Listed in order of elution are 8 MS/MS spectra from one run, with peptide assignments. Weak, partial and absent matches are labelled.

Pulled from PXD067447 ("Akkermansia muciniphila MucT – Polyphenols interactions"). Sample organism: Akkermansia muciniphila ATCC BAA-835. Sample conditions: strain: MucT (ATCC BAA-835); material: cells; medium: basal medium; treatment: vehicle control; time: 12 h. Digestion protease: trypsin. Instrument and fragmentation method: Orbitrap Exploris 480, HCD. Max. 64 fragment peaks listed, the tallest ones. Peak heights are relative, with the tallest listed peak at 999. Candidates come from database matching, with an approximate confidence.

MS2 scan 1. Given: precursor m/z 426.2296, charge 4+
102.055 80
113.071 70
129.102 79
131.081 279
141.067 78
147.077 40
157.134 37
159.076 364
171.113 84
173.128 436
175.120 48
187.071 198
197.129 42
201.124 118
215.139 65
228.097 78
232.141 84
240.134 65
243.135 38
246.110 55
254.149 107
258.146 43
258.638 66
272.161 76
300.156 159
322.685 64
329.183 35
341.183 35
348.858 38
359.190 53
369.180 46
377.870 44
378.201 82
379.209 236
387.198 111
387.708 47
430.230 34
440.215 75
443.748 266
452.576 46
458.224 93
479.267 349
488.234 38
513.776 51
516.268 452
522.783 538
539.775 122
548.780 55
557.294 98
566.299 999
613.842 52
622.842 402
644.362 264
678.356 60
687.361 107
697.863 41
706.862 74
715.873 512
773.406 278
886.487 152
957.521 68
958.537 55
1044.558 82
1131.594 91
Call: ASLGEISSALEKHFGR 0.99
Modified residues: none | Calculated mass: 1700.8846 Da
Assignments:
102.055 80 Imm-E
113.071 70 ?
129.102 79 ?
131.081 279 a(2)
141.067 78 b(2)-H2O
147.077 40 ?
157.134 37 ?
159.076 364 b(2)
171.113 84 LG internal
173.128 436 SL-CO internal
175.120 48 y(1)
187.071 198 GE internal
197.129 42 ?
201.124 118 SL internal
215.139 65 EI-CO internal
228.097 78 SSA-H2O internal
232.141 84 y(2)
240.134 65 EK-H2O internal
243.135 38 EI internal
246.110 55 SSA internal
254.149 107 b(3)-H2O
258.146 43 EK internal
258.638 66 y(4)++
272.161 76 b(3)
300.156 159 LGE internal
322.685 64 y(5)++
329.183 35 b(4)
341.183 35 ?
348.858 38 y(9)+++
359.190 53 ISSA internal
369.180 46 ?
377.870 44 y(10)+++
378.201 82 y(6)-H2O++
379.209 236 y(3)
387.198 111 ?
387.708 47 ?
430.230 34 a(5)
440.215 75 b(5)-H2O
443.748 266 y(7)++
452.576 46 ?
458.224 93 b(5)
479.267 349 y(8)++
488.234 38 ?
513.776 51 y(9)-H2O++
516.268 452 y(4)
522.783 538 y(9)++
539.775 122 ?
548.780 55 ?
557.294 98 y(10)-H2O++
566.299 999 y(10)++
613.842 52 y(11)-H2O++
622.842 402 y(11)++
644.362 264 y(5)
678.356 60 y(12)-H2O++
687.361 107 y(12)++
697.863 41 ?
706.862 74 y(13)-H2O++
715.873 512 y(13)++
773.406 278 y(6)
886.487 152 y(7)
957.521 68 y(8)
958.537 55 ?
1044.558 82 y(9)
1131.594 91 y(10)

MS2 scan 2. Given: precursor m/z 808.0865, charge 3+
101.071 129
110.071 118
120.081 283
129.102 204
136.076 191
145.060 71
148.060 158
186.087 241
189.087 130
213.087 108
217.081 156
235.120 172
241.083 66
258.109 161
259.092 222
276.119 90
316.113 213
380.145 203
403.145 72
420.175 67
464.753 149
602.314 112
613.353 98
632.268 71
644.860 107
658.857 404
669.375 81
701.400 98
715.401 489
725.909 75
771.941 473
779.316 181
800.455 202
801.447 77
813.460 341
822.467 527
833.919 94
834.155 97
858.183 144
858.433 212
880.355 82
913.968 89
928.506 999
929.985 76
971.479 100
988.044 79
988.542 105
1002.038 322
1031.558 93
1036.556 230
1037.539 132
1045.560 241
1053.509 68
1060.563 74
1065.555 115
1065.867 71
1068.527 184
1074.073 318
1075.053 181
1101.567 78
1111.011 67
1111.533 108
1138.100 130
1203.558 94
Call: RRGKDISDQFLILTPDFSGQE 0.99
Modified residues: none | Calculated mass: 2421.2288 Da
Assignments:
101.071 129 Imm-Q
110.071 118 ?
120.081 283 Imm-F
129.102 204 ?
136.076 191 ?
145.060 71 SG internal
148.060 158 y(1)
186.087 241 GQ internal
189.087 130 ?
213.087 108 PD internal
217.081 156 ?
235.120 172 ?
241.083 66 ?
258.109 161 y(2)-H2O
259.092 222 y(2)-NH3
276.119 90 y(2)
316.113 213 y(3)-NH3
380.145 203 ?
403.145 72 y(4)-NH3
420.175 67 y(4)
464.753 149 b(8)++
602.314 112 b(10)++
613.353 98 b(5)
632.268 71 PDFSGQ internal
644.860 107 ?
658.857 404 b(11)++
669.375 81 ?
701.400 98 ?
715.401 489 b(12)++
725.909 75 ?
771.941 473 b(13)++
779.316 181 y(7)
800.455 202 ?
801.447 77 ?
813.460 341 b(7)
822.467 527 b(14)++
833.919 94 ?
834.155 97 ?
858.183 144 ?
858.433 212 ?
880.355 82 ?
913.968 89 ?
928.506 999 b(8)
929.985 76 ?
971.479 100 ?
988.044 79 ?
988.542 105 ?
1002.038 322 b(17)++
1031.558 93 ?
1036.556 230 b(18)-H2O++
1037.539 132 ?
1045.560 241 b(18)++
1053.509 68 ?
1060.563 74 ?
1065.555 115 b(19)-NH3++
1065.867 71 ?
1068.527 184 ?
1074.073 318 b(19)++
1075.053 181 ?
1101.567 78 ?
1111.011 67 ?
1111.533 108 ?
1138.100 130 b(20)++
1203.558 94 ?

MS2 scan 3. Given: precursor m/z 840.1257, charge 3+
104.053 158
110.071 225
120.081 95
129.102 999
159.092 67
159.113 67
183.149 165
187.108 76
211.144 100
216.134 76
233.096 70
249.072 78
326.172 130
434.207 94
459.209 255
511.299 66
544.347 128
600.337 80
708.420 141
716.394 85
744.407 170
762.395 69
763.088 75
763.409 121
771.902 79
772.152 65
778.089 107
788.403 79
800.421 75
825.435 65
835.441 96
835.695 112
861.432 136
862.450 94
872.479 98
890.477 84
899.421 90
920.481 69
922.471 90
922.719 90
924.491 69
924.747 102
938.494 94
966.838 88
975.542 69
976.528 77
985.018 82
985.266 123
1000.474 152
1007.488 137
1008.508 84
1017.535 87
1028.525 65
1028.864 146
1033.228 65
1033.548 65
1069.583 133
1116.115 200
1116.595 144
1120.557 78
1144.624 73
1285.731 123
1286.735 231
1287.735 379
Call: SVTPNYLLNLLKSRGESGEALEK 0.60 / another sequence or form 0.40
Assignments:
104.053 158 ?
110.071 225 ?
120.081 95 ?
129.102 999 y(1)-H2O
159.092 67 ?
159.113 67 a(2)
183.149 165 ?
187.108 76 b(2)
211.144 100 ?
216.134 76 ?
233.096 70 ?
249.072 78 ?
326.172 130 ?
434.207 94 ?
459.209 255 ?
511.299 66 ?
544.347 128 ?
600.337 80 ?
708.420 141 ?
716.394 85 ?
744.407 170 y(20)+++
762.395 69 ?
763.088 75 ?
763.409 121 ?
771.902 79 ?
772.152 65 ?
778.089 107 y(21)+++
788.403 79 ?
800.421 75 ?
825.435 65 ?
835.441 96 ?
835.695 112 ?
861.432 136 ?
862.450 94 ?
872.479 98 y(16)++
890.477 84 ?
899.421 90 ?
920.481 69 ?
922.471 90 ?
922.719 90 ?
924.491 69 ?
924.747 102 ?
938.494 94 ?
966.838 88 ?
975.542 69 ?
976.528 77 ?
985.018 82 ?
985.266 123 ?
1000.474 152 ?
1007.488 137 ?
1008.508 84 ?
1017.535 87 ?
1028.525 65 ?
1028.864 146 ?
1033.228 65 ?
1033.548 65 ?
1069.583 133 ?
1116.115 200 y(20)++
1116.595 144 ?
1120.557 78 ?
1144.624 73 ?
1285.731 123 ?
1286.735 231 ?
1287.735 379 ?

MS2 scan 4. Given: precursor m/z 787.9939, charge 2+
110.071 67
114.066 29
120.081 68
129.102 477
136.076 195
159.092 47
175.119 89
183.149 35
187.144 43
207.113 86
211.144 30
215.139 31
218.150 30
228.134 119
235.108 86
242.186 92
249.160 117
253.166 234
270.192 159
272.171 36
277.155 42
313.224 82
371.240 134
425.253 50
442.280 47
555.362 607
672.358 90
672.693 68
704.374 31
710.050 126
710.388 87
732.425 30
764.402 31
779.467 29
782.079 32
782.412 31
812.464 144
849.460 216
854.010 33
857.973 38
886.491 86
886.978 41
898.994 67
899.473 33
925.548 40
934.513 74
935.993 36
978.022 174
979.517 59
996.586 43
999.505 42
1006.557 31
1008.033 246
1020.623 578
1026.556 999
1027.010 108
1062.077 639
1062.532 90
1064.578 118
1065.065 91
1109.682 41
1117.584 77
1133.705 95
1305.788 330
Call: LRPVLAIAADLPLGR 0.99
Modified residues: none | Calculated mass: 1573.9668 Da
Assignments:
110.071 67 ?
114.066 29 ?
120.081 68 ?
129.102 477 ?
136.076 195 ?
159.092 47 ?
175.119 89 y(1)
183.149 35 ?
187.144 43 ?
207.113 86 ?
211.144 30 ?
215.139 31 ?
218.150 30 ?
228.134 119 ?
235.108 86 ?
242.186 92 ?
249.160 117 ?
253.166 234 b(2)-NH3
270.192 159 b(2)
272.171 36 ?
277.155 42 ?
313.224 82 ?
371.240 134 ?
425.253 50 y(4)-NH3
442.280 47 y(4)
555.362 607 y(5)
672.358 90 ?
672.693 68 ?
704.374 31 ?
710.050 126 ?
710.388 87 ?
732.425 30 ?
764.402 31 ?
779.467 29 ?
782.079 32 ?
782.412 31 ?
812.464 144 y(8)
849.460 216 ?
854.010 33 ?
857.973 38 ?
886.491 86 ?
886.978 41 ?
898.994 67 ?
899.473 33 ?
925.548 40 y(9)
934.513 74 ?
935.993 36 ?
978.022 174 ?
979.517 59 ?
996.586 43 y(10)
999.505 42 ?
1006.557 31 ?
1008.033 246 ?
1020.623 578 b(10)
1026.556 999 ?
1027.010 108 ?
1062.077 639 ?
1062.532 90 ?
1064.578 118 ?
1065.065 91 ?
1109.682 41 ?
1117.584 77 ?
1133.705 95 b(11)
1305.788 330 y(13)
Likely interfering peptide: IKAPSAVPLRVDFAGGWLDVPR, charge 3, m/z 788.78; its peaks: b(2) 242.186, y(2) 272.171, b(3) 313.224, y(3) 371.240, y(8) 899.473, y(10) 1117.584

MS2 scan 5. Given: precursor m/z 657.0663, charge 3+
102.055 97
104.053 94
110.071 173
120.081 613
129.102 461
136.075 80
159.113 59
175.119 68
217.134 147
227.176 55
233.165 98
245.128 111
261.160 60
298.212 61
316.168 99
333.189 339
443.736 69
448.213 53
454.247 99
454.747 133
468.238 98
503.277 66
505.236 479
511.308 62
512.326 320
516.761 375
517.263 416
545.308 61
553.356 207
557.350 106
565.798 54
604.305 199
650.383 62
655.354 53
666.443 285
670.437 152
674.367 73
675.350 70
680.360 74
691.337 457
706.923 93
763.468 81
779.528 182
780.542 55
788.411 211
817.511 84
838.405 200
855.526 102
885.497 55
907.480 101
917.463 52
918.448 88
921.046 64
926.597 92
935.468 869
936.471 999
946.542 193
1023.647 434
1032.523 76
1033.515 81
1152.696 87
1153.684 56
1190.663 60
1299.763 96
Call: KMALILFEPFIIHRLK 0.99
Modified residues: none | Calculated mass: 1968.1747 Da
Assignments:
102.055 97 Imm-E
104.053 94 Imm-M
110.071 173 Imm-H
120.081 613 Imm-F
129.102 461 y(1)-H2O
136.075 80 ?
159.113 59 ?
175.119 68 ?
217.134 147 ?
227.176 55 ?
233.165 98 ?
245.128 111 ?
261.160 60 ?
298.212 61 ALI internal
316.168 99 MAL internal
333.189 339 ?
443.736 69 ?
448.213 53 ?
454.247 99 ?
454.747 133 ?
468.238 98 ?
503.277 66 ?
505.236 479 ?
511.308 62 ?
512.326 320 y(8)++
516.761 375 ?
517.263 416 ?
545.308 61 ?
553.356 207 y(4)
557.350 106 b(5)
565.798 54 ?
604.305 199 ?
650.383 62 y(10)++
655.354 53 ?
666.443 285 y(5)
670.437 152 b(6)
674.367 73 ?
675.350 70 ?
680.360 74 ?
691.337 457 ?
706.923 93 y(11)++
763.468 81 y(12)++
779.528 182 y(6)
780.542 55 ?
788.411 211 ?
817.511 84 b(7)
838.405 200 ?
855.526 102 y(14)++
885.497 55 ?
907.480 101 ?
917.463 52 ?
918.448 88 ?
921.046 64 y(15)++
926.597 92 y(7)
935.468 869 ?
936.471 999 ?
946.542 193 b(8)
1023.647 434 y(8)
1032.523 76 ?
1033.515 81 ?
1152.696 87 y(9)
1153.684 56 ?
1190.663 60 b(10)
1299.763 96 y(10)

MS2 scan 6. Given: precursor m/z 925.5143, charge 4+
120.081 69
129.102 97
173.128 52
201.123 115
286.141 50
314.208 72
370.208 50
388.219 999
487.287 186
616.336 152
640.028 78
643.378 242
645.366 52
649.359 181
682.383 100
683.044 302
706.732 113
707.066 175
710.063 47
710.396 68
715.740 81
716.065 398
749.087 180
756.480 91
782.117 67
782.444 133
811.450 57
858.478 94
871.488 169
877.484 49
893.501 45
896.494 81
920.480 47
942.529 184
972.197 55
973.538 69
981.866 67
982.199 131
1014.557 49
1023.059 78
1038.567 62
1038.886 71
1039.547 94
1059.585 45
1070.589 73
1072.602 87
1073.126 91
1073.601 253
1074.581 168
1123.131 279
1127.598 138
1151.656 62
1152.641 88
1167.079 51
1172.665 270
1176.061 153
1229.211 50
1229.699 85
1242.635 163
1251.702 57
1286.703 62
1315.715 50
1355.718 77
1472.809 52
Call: LSPPNLKTRVSQVIHDFNVVVIDGGAADLGVVPGSK 0.90
Modified residues: none | Calculated mass: 3698.0155 Da
Assignments:
120.081 69 Imm-F
129.102 97 y(1)-H2O
173.128 52 a(2)
201.123 115 b(2)
286.141 50 IDG internal
314.208 72 ?
370.208 50 y(4)-H2O
388.219 999 y(4)
487.287 186 y(5)
616.336 152 ?
640.028 78 ?
643.378 242 y(7)
645.366 52 ?
649.359 181 ?
682.383 100 ?
683.044 302 b(18)+++
706.732 113 ?
707.066 175 ?
710.063 47 ?
710.396 68 ?
715.740 81 ?
716.065 398 b(19)+++
749.087 180 b(20)+++
756.480 91 ?
782.117 67 b(21)+++
782.444 133 ?
811.450 57 ?
858.478 94 ?
871.488 169 y(9)
877.484 49 ?
893.501 45 b(16)++
896.494 81 ?
920.480 47 ?
942.529 184 y(10)
972.197 55 ?
973.538 69 ?
981.866 67 b(28)+++
982.199 131 b(28)+++ M+1
1014.557 49 ?
1023.059 78 ?
1038.567 62 b(30)+++
1038.886 71 ?
1039.547 94 ?
1059.585 45 ?
1070.589 73 y(12)
1072.602 87 ?
1073.126 91 ?
1073.601 253 b(19)++
1074.581 168 ?
1123.131 279 b(20)++
1127.598 138 y(13)
1151.656 62 ?
1152.641 88 ?
1167.079 51 ?
1172.665 270 b(21)++
1176.061 153 ?
1229.211 50 b(22)++
1229.699 85 ?
1242.635 163 y(14)
1251.702 57 ?
1286.703 62 b(23)++
1315.715 50 ?
1355.718 77 y(15)
1472.809 52 ?

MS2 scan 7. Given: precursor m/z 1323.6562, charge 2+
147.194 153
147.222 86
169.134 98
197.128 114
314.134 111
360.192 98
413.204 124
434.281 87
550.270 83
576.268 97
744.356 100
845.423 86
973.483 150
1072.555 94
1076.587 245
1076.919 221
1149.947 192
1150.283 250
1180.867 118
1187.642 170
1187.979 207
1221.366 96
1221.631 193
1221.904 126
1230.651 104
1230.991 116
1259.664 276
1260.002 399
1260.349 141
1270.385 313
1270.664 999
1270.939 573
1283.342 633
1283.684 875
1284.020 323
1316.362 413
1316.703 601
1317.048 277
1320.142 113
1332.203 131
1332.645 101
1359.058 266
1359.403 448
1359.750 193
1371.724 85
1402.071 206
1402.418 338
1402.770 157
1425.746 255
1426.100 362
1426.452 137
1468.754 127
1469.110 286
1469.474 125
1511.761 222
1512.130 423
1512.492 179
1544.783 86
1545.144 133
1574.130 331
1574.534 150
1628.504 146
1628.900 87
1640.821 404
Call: MLEGFVSLEPGDWLVQNAANSGVGR 0.60 / another sequence or form 0.40
Assignments:
147.194 153 ?
147.222 86 ?
169.134 98 ?
197.128 114 ?
314.134 111 ?
360.192 98 ?
413.204 124 ?
434.281 87 ?
550.270 83 ?
576.268 97 ?
744.356 100 ?
845.423 86 y(9)
973.483 150 y(10)
1072.555 94 y(11)
1076.587 245 ?
1076.919 221 ?
1149.947 192 ?
1150.283 250 ?
1180.867 118 ?
1187.642 170 ?
1187.979 207 ?
1221.366 96 ?
1221.631 193 ?
1221.904 126 ?
1230.651 104 ?
1230.991 116 ?
1259.664 276 ?
1260.002 399 ?
1260.349 141 ?
1270.385 313 ?
1270.664 999 ?
1270.939 573 ?
1283.342 633 ?
1283.684 875 ?
1284.020 323 ?
1316.362 413 ?
1316.703 601 ?
1317.048 277 ?
1320.142 113 ?
1332.203 131 ?
1332.645 101 ?
1359.058 266 ?
1359.403 448 ?
1359.750 193 ?
1371.724 85 y(13)
1402.071 206 ?
1402.418 338 ?
1402.770 157 ?
1425.746 255 ?
1426.100 362 ?
1426.452 137 ?
1468.754 127 y(14)-H2O
1469.110 286 ?
1469.474 125 ?
1511.761 222 ?
1512.130 423 ?
1512.492 179 ?
1544.783 86 ?
1545.144 133 ?
1574.130 331 ?
1574.534 150 ?
1628.504 146 ?
1628.900 87 ?
1640.821 404 y(16)

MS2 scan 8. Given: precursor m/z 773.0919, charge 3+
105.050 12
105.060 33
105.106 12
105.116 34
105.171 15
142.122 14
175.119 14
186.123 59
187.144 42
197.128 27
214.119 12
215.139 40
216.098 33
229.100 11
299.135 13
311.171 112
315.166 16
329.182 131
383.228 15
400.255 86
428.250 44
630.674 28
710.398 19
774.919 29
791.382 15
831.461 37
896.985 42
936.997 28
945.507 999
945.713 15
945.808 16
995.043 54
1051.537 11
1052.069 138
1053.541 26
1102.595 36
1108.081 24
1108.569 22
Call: ITVNNERFLKRMLTWPNGK 0.30 / ITNVNERFLKRMLTWPNGK 0.25 / another sequence or form 0.45
Two adjacent residues could be the other way round.
Assignments (best match):
105.050 12 ?
105.060 33 ?
105.106 12 ?
105.116 34 ?
105.171 15 ?
142.122 14 ?
175.119 14 ?
186.123 59 y(2)-H2O
187.144 42 a(2)
197.128 27 b(2)-H2O
214.119 12 VN internal
215.139 40 b(2)
216.098 33 ?
229.100 11 ?
299.135 13 ?
311.171 112 ?
315.166 16 TVN internal
329.182 131 ?
383.228 15 ?
400.255 86 a(4)
428.250 44 b(4)
630.674 28 ?
710.398 19 ?
774.919 29 ?
791.382 15 ?
831.461 37 ?
896.985 42 ?
936.997 28 y(15)-NH3++
945.507 999 y(15)++
945.713 15 ?
945.808 16 ?
995.043 54 ?
1051.537 11 ?
1052.069 138 y(17)++
1053.541 26 ?
1102.595 36 ?
1108.081 24 ?
1108.569 22 ?